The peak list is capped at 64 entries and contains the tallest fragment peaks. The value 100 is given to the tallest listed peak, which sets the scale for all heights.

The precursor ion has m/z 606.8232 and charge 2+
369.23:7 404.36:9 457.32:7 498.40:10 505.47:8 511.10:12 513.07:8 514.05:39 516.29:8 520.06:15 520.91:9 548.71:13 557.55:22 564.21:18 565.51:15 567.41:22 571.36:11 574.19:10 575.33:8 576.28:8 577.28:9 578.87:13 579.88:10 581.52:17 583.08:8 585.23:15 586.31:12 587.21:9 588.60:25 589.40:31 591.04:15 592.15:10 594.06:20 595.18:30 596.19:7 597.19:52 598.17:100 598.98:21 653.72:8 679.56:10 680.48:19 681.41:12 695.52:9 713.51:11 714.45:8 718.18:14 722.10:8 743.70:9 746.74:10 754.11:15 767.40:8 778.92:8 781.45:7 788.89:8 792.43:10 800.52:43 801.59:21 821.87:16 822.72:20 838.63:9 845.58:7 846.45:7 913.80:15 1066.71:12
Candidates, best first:
1) VSLLSQDWHK: 99%
Molecular formula: C55H85N15O16; Explained intensity: 31%; Observed mass: 1211.632 Da
Interpreted peaks: y4 585.23, y5 713.51, y6 800.52, y7++ 457.32, y8++ 514.05, y9++ 557.55, b7 743.70, b9 1066.71, y4-H2O 567.41, precursor-H2O++ 598.17, y6 isotope 801.59

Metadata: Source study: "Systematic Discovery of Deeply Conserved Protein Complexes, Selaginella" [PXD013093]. Species sampled: Selaginella moellendorffii. Sample conditions: run type: fraction series; material: green tissue; extract: native protein extract, size exclusion chromatography; fraction: SEC fraction 05. Proteins were proteolysed with trypsin. The mass spectrometer was Orbitrap Fusion Lumos. Fragment masses are of low resolution, good to about 0.5 m/z.